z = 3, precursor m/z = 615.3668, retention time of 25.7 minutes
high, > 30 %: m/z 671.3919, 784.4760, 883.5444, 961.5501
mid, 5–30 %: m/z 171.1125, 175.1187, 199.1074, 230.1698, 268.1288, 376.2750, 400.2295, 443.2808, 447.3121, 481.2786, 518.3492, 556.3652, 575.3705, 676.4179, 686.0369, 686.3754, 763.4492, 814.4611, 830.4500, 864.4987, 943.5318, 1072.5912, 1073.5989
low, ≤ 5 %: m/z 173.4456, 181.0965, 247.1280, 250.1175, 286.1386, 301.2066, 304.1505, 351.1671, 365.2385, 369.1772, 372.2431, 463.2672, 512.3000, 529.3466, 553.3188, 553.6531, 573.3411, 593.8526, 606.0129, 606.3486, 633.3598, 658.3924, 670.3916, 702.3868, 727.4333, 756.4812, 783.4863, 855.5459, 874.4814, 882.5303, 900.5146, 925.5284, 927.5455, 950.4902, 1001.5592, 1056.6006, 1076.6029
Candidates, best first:
#1 (+229.16)-AAALN(+0.98)IVPTSTGAAK(+229.16) | 99%
Modifications: a TMT 6/10/11-plex tag on the N-terminus, deamidation on N5 and a TMT 6/10/11-plex tag on K15; Molecular formula: C76[13C]8H144N18[15N]2O25; Bonds covered: 14 of 14
Ions assigned: 376.2750 -> y1 | 447.3121 -> y2 | 518.3492 -> y3 | 575.3705 -> y4 | 676.4179 -> y5 | 763.4492 -> y6 | 864.4987 -> y7 | 961.5501 -> y8 | 481.2786 -> y8^2+ | 301.2066 -> b1 | 372.2431 -> b2 | 443.2808 -> b3 | 556.3652 -> b4 | 671.3919 -> b5 | 784.4760 -> b6 | 883.5444 -> b7 | 943.5318 -> y8-18 | 756.4812 -> a6 | 855.5459 -> a7 | 171.1125 -> internal PT-28 | 181.0965 -> internal PT-18 | 199.1074 -> internal PT | 268.1288 -> internal PTS-18 | 286.1386 -> internal PTS | 230.1698 -> cleaved tag

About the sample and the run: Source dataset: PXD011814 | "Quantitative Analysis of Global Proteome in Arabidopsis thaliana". Origin (species): Arabidopsis thaliana. Recorded for this sample: material: seedling. Proteolysis was carried out with trypsin. Acquired on Q Exactive with HCD.